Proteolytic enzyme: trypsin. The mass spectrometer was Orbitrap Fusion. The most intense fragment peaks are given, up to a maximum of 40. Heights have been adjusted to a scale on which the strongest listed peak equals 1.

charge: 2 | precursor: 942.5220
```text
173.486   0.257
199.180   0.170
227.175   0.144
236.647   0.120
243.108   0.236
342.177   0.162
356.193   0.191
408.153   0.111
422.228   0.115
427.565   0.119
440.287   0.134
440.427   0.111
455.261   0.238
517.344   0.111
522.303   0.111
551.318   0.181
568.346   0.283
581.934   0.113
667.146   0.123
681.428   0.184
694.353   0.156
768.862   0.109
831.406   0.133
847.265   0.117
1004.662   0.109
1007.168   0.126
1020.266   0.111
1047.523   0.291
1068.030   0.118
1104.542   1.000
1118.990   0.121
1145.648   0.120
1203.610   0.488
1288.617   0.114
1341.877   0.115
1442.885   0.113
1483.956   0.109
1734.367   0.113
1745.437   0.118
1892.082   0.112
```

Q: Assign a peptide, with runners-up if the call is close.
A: {"IIVNQIVGPQQGDAYLR": "99%"}

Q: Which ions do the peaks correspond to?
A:
* 522.303 = y4
* 694.353 = y6
* 1047.523 = y9
* 1104.542 = y10
* 1203.610 = y11
* 227.175 = b2
* 440.287 = b4
* 568.346 = b5
* 681.428 = b6
* 551.318 = b5-NH3
* 199.180 = a2
* 243.108 = int. NQ
* 342.177 = int. VNQ
* 356.193 = int. NQI
* 455.261 = int. IVNQ

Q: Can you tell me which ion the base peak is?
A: mz=1104.542; ion=y10; description=the last 10 residues (GPQQGDAYLR), charge 1+

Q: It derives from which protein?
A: ATPase ARSA1 (ARSA1, A8JGB0), residues 369 to 385; it is shared, with other genes numbering 2.

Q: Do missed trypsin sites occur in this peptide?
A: Count: 0.

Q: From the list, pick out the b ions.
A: b2, b4, b5 and b6.